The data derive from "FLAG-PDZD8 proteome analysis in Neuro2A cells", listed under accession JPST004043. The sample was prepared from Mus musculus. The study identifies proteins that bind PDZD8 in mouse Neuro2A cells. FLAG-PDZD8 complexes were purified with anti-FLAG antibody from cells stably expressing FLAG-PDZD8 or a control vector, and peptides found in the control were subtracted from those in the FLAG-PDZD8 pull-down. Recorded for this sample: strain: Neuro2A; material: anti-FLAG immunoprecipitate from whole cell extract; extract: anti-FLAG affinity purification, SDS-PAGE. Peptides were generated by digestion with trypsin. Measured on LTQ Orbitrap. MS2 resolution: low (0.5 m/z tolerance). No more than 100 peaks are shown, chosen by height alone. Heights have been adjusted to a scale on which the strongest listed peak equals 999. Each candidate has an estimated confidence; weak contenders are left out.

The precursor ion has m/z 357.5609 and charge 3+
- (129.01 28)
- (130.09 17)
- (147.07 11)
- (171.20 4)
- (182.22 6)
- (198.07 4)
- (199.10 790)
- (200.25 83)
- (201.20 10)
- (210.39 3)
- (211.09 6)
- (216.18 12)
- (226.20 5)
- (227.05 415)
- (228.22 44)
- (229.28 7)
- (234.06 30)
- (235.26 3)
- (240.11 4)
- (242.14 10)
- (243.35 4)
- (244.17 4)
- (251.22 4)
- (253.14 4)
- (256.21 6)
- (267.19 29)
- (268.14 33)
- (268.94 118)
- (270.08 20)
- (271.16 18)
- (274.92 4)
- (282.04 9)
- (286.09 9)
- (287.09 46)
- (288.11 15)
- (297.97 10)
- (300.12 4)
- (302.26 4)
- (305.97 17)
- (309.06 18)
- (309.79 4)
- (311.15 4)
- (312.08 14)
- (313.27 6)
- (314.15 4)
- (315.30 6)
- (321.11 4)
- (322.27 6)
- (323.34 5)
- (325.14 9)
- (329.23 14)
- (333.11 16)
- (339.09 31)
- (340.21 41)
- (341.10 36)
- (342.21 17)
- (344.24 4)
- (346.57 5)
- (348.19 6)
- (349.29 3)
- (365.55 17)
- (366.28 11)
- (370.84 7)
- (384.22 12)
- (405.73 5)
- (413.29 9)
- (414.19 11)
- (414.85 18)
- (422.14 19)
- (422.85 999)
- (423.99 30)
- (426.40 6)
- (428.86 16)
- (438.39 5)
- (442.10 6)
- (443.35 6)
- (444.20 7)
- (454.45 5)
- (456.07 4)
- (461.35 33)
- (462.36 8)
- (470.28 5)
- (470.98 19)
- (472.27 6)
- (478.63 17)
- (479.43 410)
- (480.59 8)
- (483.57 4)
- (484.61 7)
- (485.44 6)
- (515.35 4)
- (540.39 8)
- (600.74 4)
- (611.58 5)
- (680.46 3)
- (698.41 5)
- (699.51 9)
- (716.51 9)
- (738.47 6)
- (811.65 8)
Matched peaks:
| m/z | ion |
|---|---|
| 234.06 | y2 |
| 461.35 | y4 |
| 422.85 | y7(2+) |
| 479.43 | y8(2+) |
| 227.05 | b2 |
| 129.01 | y1-18 |
| 199.10 | a2 |
| 462.36 | y4 M+1 |
Candidate: LLNLRQVSK
Confidence: very high, 99%
Elemental formula: C47H87N15O13
Calculated mass: 1069.6608 Da
Mass error: +0.1 ppm
Explained intensity: 70%
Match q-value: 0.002
Protein's organism: Mus musculus
Residues the ladder does not order: N3-R5, Q6-V7, S8-K9